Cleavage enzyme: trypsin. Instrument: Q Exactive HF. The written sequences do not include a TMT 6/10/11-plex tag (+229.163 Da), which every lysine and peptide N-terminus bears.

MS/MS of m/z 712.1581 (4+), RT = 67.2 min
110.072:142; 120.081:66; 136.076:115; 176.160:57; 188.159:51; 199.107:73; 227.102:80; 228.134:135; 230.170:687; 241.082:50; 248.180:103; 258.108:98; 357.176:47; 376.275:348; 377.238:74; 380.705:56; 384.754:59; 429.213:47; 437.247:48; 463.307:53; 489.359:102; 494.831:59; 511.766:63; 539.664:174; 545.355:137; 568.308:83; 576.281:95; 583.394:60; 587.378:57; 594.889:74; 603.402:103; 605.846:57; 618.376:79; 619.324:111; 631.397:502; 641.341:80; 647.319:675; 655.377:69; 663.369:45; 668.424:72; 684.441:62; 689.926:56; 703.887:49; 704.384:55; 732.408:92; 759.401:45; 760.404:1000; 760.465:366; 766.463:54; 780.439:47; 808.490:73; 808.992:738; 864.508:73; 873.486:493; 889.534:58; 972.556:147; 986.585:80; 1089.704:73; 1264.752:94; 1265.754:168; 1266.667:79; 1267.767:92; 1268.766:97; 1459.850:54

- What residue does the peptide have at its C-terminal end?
  Lysine, i.e. K.

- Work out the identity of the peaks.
  376.275 is y1+ +K | 463.307 is y2+ +S | 631.397 is y4+ +PA | 494.831 is y5++ +K | 1089.704 is y6+ +T | 545.355 is y6++ | 594.889 is y7++ +V | 668.424 is y8++ +F | 760.465 is y10++ +PS | 808.992 is y11++ +P | 539.664 is y11+++ | 576.281 is b4+ | 647.319 is b5+ +A | 760.404 is b6+ +L | 873.486 is b7+ +I | 972.556 is b8+ +V | 864.508 is y12-H2O++ | 619.324 is a5+ | 732.408 is a6+ | 199.107 is internal-EP-CO | 227.102 is internal-EP | 228.134 is internal-VQ | 258.108 is internal-QE | 357.176 is internal-VQE | 429.213 is internal-PPSF | 889.534 is internal-PSFVTK | 120.081 is imm F | 230.170 is intact tag

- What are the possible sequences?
  - DSSGALIVQEPPSFVTKPASK	99%

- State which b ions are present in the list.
  b4, b5, b6, b7 and b8.

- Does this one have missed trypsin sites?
  No.